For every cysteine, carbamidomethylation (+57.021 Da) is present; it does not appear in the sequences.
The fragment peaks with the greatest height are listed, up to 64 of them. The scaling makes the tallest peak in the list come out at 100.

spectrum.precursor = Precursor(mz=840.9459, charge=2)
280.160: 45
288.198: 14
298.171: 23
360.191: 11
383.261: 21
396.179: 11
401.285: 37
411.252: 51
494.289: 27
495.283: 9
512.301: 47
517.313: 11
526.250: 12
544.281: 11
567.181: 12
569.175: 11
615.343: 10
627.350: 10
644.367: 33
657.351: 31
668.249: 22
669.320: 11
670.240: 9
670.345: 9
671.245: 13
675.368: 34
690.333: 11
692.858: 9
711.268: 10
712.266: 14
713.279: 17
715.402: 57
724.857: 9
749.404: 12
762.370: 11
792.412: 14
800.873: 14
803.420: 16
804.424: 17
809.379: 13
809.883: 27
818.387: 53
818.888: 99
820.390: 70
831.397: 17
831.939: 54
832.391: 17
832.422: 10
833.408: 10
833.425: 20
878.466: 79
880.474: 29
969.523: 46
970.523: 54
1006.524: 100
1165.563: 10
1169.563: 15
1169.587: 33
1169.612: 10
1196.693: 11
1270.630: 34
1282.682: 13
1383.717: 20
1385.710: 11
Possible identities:
1. PSILTYQYAQDLIR [99%]
Cleavages seen: 11 of 13
Neutral mass: 1679.877 Da
Assignments: {"b3-H2O": 280.160, "y2": 288.198, "b3": 298.171, "a4": 383.261, "y3": 401.285, "b4": 411.252, "b5-H2O": 494.289, "b5": 512.301, "y5-NH3": 627.350, "y5": 644.367, "b6-H2O": 657.351, "b6": 675.368, "y6": 715.402, "y13(2+)": 792.412, "b7": 803.420, "b7 isotope": 804.424, "prec-H2O(2+)": 831.939, "prec-NH3(2+)": 832.422, "y7": 878.466, "y8": 1006.524, "b10": 1165.563, "y9": 1169.587, "y10": 1270.630, "y11": 1383.717}

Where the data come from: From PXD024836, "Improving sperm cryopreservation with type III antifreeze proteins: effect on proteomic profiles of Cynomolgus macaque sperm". Sample details: organism: Macaca fascicularis; material: sperm. Protease: trypsin. The instrument used was timsTOF Pro.